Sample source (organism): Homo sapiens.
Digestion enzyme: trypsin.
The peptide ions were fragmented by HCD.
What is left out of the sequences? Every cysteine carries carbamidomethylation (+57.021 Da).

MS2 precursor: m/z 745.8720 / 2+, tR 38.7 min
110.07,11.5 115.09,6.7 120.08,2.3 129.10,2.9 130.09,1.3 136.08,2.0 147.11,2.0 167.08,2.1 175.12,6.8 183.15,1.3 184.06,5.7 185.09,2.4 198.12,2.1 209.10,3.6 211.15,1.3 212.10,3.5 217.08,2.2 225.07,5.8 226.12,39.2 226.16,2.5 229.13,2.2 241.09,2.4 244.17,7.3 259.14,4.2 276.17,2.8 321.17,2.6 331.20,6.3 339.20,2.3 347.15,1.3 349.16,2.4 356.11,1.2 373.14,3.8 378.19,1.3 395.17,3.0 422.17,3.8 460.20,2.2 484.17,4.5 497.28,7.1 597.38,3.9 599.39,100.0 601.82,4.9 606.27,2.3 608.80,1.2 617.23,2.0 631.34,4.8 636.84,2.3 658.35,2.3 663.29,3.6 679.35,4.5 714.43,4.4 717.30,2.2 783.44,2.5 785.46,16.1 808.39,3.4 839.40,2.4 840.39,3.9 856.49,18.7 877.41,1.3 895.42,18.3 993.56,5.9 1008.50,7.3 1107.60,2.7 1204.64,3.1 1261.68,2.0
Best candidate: (carb)-WGPNHAADPIITR [fairly high, 90%]
Modifications: carbamylation on the N-terminus
Calculated mass: 1489.7426 Da
Intensity explained: 52%
Protein: ADP-ribose pyrophosphatase, mitochondrial (NUDT9, Q9BW91)
Precursor neutral mass: 1489.729 Da
Order not fixed by the main ion series: P9-I11
Fragment annotation:
- 599.39: y5
- 856.49: y8
- 785.46: y7
- 110.07: immonium H
- 497.28: y9²⁺
- 175.12: y1
- 993.56: y9
- 631.34: y12²⁺
- 714.43: y6
- 259.14: y2-NH3
- 209.10: int. HA
- 212.10: int. PN
- 1204.64: y11
- 395.17: int. HAAD
- 276.17: y2
- 1107.60: y10
- 606.27: int. PNHAAD
- 1261.68: y12
- 211.15: int. PI
- 183.15: int. PI-CO